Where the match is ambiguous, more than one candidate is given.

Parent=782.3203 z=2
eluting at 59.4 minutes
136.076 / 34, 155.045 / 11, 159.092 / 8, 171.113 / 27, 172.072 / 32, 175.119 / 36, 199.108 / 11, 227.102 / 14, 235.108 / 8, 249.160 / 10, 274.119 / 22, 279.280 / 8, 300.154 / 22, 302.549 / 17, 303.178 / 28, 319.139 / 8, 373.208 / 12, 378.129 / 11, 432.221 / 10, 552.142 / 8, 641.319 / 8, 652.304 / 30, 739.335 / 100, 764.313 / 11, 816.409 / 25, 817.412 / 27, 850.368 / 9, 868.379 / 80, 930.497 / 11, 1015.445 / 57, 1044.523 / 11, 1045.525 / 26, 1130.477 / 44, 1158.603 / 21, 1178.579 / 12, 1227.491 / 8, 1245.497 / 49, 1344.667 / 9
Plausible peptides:
1. GNFDDFESGYEQR [very strong]
Modifications: none; Elemental formula: C67H90N18O26; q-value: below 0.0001; Taxon: Cajanus cajan; Measured neutral mass: 1562.626 Da
Explained peaks: immonium Y = 136.076, b2-NH3+ = 155.045, b2+ = 172.072, y1+ = 175.119, y2+ = 303.178, b3+ = 319.139, int. FDD = 378.129, y3+ = 432.221, y5+ = 652.304, y6+ = 739.335, y7-H2O+ = 850.368, y7+ = 868.379, y8+ = 1015.445, y9+ = 1130.477, y10-H2O+ = 1227.491, y10+ = 1245.497

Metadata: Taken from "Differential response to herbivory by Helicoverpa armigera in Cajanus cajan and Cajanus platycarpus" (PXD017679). Species of origin: Cajanus cajan. Experimental condition: material: leaf. The proteins were cleaved with trypsin. Data were collected on Q Exactive HF.